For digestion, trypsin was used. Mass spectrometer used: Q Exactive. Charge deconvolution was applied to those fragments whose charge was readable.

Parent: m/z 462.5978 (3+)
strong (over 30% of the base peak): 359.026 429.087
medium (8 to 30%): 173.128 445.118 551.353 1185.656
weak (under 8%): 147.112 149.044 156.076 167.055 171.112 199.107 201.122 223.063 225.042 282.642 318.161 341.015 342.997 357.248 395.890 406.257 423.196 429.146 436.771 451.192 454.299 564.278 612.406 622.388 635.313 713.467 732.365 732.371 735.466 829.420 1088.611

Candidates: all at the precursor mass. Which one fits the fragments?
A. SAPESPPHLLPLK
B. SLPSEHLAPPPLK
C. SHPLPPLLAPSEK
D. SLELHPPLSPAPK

The answer is B. Count of matched b and y ions: 2 for A, 10 for B, 1 for C and 3 for D.

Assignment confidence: almost certain, 99%
Interpreted peaks:
147.112 → y1
173.128 → a2
201.122 → b2
357.248 → y3
395.890 → y11+++
436.771 → y8++
451.192 → int PSEH
454.299 → y4
551.353 → y5
564.278 → int PSEHL
622.388 → y6
635.313 → int PSEHLA
735.466 → y7
1088.611 → y10
1185.656 → y11